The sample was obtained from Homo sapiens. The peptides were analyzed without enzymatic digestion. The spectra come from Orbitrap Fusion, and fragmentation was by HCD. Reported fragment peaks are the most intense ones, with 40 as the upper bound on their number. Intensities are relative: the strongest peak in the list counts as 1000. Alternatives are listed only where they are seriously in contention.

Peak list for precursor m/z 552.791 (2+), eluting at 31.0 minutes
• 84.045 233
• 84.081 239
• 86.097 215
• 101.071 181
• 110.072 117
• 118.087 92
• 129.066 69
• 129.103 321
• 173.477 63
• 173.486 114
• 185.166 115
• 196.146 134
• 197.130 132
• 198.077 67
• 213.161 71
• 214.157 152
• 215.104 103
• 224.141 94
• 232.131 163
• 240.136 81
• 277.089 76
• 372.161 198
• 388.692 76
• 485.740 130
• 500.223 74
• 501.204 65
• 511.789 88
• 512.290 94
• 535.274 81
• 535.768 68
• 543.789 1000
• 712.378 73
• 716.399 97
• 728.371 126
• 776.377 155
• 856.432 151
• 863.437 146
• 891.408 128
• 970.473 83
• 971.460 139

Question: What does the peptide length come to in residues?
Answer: Length: 9 residues.

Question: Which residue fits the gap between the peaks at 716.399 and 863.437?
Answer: That is a gap of 147.038, so it matches methionine (M) with oxidation (residue mass 147.035).

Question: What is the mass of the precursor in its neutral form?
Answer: Applying (m/z − 1.00728) × 2 yields 1103.567 Da.

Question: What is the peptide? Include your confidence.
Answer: QLM[+15.9949]EKVQNV
Reliability: very high

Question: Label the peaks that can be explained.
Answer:
84.05,immonium E-H2O
84.08,immonium K-NH3
86.10,immonium L/I
101.07,a1
118.09,y1
214.16,a2
215.10,y2-NH3
224.14,b2-H2O
232.13,y2
372.16,b3-NH3
485.74,b8-NH3 2+
500.22,b4-H2O
501.20,b4-NH3
543.79,p-H2O 2+
716.40,y6
728.37,b6-NH3
856.43,b7-NH3
863.44,y7
970.47,b8-NH3

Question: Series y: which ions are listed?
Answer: y1, y2, y6 and y7.

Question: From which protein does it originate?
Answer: Noelin-2 (OLFM2, O95897), residues 67 to 75.

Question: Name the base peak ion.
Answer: The ion at m/z 543.789 is p-H2O 2+, corresponding to the whole peptide after loss of water.

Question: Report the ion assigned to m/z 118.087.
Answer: The m/z 118.087 peak is y1, meaning the last residue (V), charge 1+.